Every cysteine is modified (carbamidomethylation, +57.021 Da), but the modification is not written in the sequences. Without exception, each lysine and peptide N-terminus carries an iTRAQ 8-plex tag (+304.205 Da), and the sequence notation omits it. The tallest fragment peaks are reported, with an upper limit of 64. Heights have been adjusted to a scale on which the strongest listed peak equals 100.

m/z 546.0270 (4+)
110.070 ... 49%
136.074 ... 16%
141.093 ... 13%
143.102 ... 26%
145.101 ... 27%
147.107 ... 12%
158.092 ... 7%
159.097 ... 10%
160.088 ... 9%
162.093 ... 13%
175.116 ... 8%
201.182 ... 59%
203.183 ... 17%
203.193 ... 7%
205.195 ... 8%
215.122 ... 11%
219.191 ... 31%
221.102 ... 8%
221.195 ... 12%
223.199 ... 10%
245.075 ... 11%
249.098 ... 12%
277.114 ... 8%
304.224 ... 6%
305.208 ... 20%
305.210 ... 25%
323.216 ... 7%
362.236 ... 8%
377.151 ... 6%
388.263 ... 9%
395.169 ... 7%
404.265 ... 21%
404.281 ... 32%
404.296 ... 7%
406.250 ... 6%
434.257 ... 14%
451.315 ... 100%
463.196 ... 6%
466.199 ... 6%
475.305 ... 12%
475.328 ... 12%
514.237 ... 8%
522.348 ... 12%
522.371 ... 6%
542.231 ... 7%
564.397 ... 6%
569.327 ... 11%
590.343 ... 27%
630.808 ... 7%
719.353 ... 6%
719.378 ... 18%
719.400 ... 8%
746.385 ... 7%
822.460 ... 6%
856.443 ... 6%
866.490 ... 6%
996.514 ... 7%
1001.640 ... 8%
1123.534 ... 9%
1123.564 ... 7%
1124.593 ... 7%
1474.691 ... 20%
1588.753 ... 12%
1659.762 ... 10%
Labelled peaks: 110.070: imm(H), 305.210: whole tag, 404.281: b1, 451.315: y1, 466.199: int HVDN, 522.348: y2, 542.231: int FEQH, 590.343: b3, 630.808: b8++, 719.378: b4, 822.460: y5, 1123.564: b7, 1474.691: b10, 1588.753: b11, 1659.762: b12
Rank 1: VADEFEQHVDNAAK
How sure: very high, 99%
Mods: only the fixed ones
Formula: C81[13C]14H149N25[15N]2O31
Calculated monoisotopic mass: 2180.1323 Da
Backbone bonds with an ion: 10 of 13
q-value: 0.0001
Protein's organism: Arachis hypogaea
Measured neutral mass: 2180.079 Da
Residues whose order the peaks leave open: A2-D3, F5-Q7

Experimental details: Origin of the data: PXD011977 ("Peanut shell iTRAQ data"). Sample: Arachis hypogaea. Sample conditions: run type: fraction series; material: shell; extract: high-pH reversed-phase peptide fraction; itraq channels: mixed treatment conditions. Digestion: trypsin. Analysis was carried out on TripleTOF 5600.